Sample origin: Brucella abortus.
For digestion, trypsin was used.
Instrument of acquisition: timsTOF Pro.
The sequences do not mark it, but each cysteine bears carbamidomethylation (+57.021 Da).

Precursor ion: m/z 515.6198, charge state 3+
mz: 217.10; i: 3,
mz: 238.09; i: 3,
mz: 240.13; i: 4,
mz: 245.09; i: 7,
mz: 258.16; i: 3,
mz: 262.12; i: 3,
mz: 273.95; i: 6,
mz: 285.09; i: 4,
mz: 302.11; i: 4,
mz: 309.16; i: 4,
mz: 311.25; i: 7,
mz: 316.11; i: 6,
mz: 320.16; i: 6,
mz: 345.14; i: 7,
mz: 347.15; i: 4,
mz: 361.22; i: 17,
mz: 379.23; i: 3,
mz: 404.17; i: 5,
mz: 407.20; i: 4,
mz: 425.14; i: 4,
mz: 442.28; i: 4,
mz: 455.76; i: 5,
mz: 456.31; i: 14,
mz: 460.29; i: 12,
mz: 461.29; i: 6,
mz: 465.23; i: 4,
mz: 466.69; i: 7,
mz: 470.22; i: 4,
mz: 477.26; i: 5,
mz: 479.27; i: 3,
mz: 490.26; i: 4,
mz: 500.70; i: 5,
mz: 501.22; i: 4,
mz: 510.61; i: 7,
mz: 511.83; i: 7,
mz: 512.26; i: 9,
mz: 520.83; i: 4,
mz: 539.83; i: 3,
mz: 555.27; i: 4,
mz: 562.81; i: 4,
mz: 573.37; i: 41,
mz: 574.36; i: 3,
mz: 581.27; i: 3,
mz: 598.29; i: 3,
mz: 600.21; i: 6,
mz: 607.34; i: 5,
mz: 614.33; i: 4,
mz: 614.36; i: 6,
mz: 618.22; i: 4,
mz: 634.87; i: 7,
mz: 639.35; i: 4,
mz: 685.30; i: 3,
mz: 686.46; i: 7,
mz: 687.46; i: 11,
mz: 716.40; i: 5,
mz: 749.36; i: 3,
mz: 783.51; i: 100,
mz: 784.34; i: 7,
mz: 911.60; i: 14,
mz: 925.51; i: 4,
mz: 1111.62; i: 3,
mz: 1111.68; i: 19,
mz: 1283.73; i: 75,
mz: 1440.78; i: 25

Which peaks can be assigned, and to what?
b2-NH3 245.09; b2 262.12; b3-NH3 302.11; int. DAE 316.11; y3 361.22; y4-H2O 442.28; y8²⁺ 456.31; y4 460.29; y9-H2O²⁺ 511.83; y9²⁺ 520.83; y5 573.37; y6 686.46; y7 783.51; y8 911.60; y10 1111.68; y12 1283.73

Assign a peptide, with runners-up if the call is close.
NFGDAEKPLLVSVR
ID confidence: 99%

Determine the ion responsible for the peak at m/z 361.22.
m/z 361.22 is due to y3, that is, the last 3 residues (SVR), charge 1+.

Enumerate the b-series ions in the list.
b2.

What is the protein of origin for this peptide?
Pyruvate, phosphate dikinase (ppdK, Q57EM2), residues 83 to 96.

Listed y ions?
y3, y4, y5, y6, y7, y8, y9, y10 and y12.